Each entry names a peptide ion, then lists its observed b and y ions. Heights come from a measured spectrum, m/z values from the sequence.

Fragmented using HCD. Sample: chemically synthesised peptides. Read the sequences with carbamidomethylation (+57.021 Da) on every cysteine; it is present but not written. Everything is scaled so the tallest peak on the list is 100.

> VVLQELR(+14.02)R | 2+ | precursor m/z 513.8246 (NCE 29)
<peaks>
(175.1190 82) (y1)
(199.1441 100) (b2)
(312.2282 19) (b3)
(358.2141 14) (y5++)
(414.7561 87) (y6++)
(440.2867 5) (b4)
(458.3198 22) (y3)
(464.2903 49) (y7++)
(569.3293 14) (b5)
(587.3624 17) (y4)
(715.4210 26) (y5)
(828.5050 38) (y6)
(852.5302 54) (b7)
</peaks>

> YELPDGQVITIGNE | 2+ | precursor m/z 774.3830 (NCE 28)
<peaks>
(148.0604 36) (y1)
(262.1034 45) (y2)
(293.1132 100) (b2)
(319.1248 83) (y3)
(406.1973 27) (b3)
(432.2089 33) (y4)
(533.2566 58) (y5)
(646.3406 21) (y6)
(745.4091 12) (y7)
(803.3570 29) (b7)
(902.4254 49) (b8)
(1015.5095 33) (b9)
(1116.5571 25) (b10)
(1142.5688 14) (y11)
(1229.6412 12) (b11)
</peaks>

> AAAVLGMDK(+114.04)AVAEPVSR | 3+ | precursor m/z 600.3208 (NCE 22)
<peaks>
(143.0815 14) (b2)
(214.1186 29) (b3)
(229.6397 9) (y4++)
(262.1510 4) (y2)
(313.1870 34) (b4)
(379.2138 6) (y7++)
(426.2711 26) (b5)
(458.2722 64) (y4)
(483.2926 4) (b6)
(486.2526 6) (b9++)
(521.7711 9) (b10++)
(571.3054 9) (b11++)
(587.3148 27) (y5)
(593.3148 9) (y10++)
(606.8239 5) (b12++)
(614.3331 7) (b7)
(658.3519 72) (y6)
(658.8350 9) (y11++)
(687.3457 91) (y12++)
(729.3600 8) (b8)
(743.8878 100) (y13++)
(757.4203 18) (y7)
(793.4219 27) (y14++)
(828.4574 13) (y8)
(828.9406 34) (y15++)
(864.4591 4) (y16++)
(1042.5350 18) (b10)
(1141.6034 5) (b11)
</peaks>